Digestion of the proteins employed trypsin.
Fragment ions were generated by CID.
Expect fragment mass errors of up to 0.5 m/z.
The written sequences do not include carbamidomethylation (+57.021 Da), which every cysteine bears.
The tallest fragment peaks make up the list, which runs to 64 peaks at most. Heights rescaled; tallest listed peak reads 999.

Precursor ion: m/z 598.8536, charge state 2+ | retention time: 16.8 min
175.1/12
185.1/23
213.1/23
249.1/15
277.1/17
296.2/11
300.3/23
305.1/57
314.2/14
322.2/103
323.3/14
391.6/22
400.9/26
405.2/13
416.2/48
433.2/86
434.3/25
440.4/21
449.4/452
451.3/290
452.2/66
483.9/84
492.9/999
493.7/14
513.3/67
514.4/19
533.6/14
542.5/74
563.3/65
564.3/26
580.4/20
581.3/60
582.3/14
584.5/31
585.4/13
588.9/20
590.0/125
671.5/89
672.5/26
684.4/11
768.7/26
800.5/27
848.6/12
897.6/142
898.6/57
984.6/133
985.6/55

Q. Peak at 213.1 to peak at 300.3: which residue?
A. Spacing 87.2 -> serine (S), residue mass 87.0.

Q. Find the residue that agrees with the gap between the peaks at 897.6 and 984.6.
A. The distance between the peaks is 87.0, which fits the residue mass of serine (S), 87.0.

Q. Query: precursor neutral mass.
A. 1195.693 Da, the result of (m/z minus 1.00728) times 2.

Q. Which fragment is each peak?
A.
513.3 y4+
584.5 y5+ +A
671.5 y6+ +S
800.5 y7+ +E
400.9 y7++
897.6 y8+ +P
449.4 y8++
984.6 y9+ +S
492.9 y9++
542.5 y10++ +V
213.1 b2+ +IV
300.3 b3+ +S
440.4 y8-H2O++
483.9 y9-H2O++
185.1 a2+
590.0 prec-H2O++
514.4 y4+ 13C
672.5 y6+ 13C
898.6 y8+ 13C
985.6 y9+ 13C

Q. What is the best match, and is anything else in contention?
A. IVSPESAPIKR (high)

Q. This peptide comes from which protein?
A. Extracellular matrix regulatory protein A (remA, Q7WY72), residues 22 to 32.

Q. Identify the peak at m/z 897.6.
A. The peak at m/z 897.6 is the ion y8+, which here means the last 8 residues (PESAPIKR), charge 1+.

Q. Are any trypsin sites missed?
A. The count is 1, after K10.

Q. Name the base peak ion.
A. m/z 492.9: y9++, the last 9 residues (SPESAPIKR), charge 2+.